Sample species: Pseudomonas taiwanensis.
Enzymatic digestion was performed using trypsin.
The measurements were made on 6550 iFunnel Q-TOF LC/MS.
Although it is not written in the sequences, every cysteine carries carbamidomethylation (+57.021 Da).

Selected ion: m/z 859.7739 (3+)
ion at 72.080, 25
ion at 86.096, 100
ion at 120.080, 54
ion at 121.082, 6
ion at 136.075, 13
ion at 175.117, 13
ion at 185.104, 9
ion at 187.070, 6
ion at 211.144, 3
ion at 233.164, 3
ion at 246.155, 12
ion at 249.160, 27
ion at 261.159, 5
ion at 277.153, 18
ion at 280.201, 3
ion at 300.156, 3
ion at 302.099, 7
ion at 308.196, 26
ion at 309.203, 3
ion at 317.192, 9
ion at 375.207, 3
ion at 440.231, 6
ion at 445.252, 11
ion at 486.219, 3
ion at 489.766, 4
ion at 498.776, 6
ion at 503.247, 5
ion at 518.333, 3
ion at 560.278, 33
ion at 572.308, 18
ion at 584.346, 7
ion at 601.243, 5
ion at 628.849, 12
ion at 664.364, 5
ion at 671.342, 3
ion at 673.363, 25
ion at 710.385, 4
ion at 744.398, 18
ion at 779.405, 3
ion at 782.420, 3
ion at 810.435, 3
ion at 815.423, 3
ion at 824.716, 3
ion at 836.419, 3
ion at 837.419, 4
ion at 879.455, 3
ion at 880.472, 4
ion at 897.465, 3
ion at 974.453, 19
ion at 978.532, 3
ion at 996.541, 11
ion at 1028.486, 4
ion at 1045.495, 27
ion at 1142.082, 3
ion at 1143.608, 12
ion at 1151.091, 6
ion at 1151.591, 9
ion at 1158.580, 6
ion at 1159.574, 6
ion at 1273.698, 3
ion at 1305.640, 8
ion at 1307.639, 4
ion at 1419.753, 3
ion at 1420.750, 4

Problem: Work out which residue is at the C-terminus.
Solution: Arginine (R).

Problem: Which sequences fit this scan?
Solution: YLPPIPLYESVFIADDALDQAAR
ID confidence: near certain, 99%
Alternatives: none found

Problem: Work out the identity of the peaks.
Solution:
86.10  immonium L/I
120.08  immonium F
560.28  y5
1045.50  y10
249.16  a2
308.20  int. LPP
673.36  y6
72.08  immonium V
974.45  y9
744.40  y7
277.15  b2
175.12  y1
136.08  immonium Y
246.16  y2
445.25  y4
1151.59  y21^2+ 13C
317.19  y3
1305.64  y12
302.10  int. ADD
584.35  b5
1151.09  y21^2+
187.07  int. AD
1159.57  y11 13C
1158.58  y11
121.08  immonium F 13C
261.16  int. FI
503.25  int. PLYE
1420.75  b12 13C
233.16  int. FI-28
1419.75  b12
518.33  int. PPIPL
300.16  int. IAD
211.14  int. LP
1142.08  y21-18^2+

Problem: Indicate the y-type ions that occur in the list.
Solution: y1, y2, y3, y4, y5, y6, y7, y9, y10, y11, y12 and y21.

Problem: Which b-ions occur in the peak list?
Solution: b2, b5 and b12.